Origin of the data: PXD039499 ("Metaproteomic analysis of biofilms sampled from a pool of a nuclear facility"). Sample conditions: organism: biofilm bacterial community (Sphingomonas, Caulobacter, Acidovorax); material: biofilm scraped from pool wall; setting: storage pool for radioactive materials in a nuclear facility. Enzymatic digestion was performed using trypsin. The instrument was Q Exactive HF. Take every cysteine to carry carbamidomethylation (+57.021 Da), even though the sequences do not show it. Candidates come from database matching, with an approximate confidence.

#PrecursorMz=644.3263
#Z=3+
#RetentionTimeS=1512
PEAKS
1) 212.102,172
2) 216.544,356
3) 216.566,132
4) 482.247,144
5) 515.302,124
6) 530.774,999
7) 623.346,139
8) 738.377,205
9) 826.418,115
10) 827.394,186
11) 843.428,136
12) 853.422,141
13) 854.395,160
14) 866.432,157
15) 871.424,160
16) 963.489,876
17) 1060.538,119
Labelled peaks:
y5+	623.346
y6+	738.377
y7+	866.432
y8+	963.489
y8++	482.247
y9+	1060.538
y9++	530.774
b8+	871.424
b2-H2O+	212.102
b8-H2O+	853.422
b8-NH3+	854.395
a8+	843.428
Top candidate: QTGRPETTPPQDTAYLR
P(correct): 0.90
Alternative assignments: none found
Modifications: none | Elemental formula: C82H131N25O29 | Calculated monoisotopic mass: 1929.9545 Da | Precursor error: +1.4 ppm | Share of listed intensity explained: 79% | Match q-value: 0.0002 | Measured neutral mass: 1929.957 Da | Residues the ladder does not order: Q1-T8, T13-R17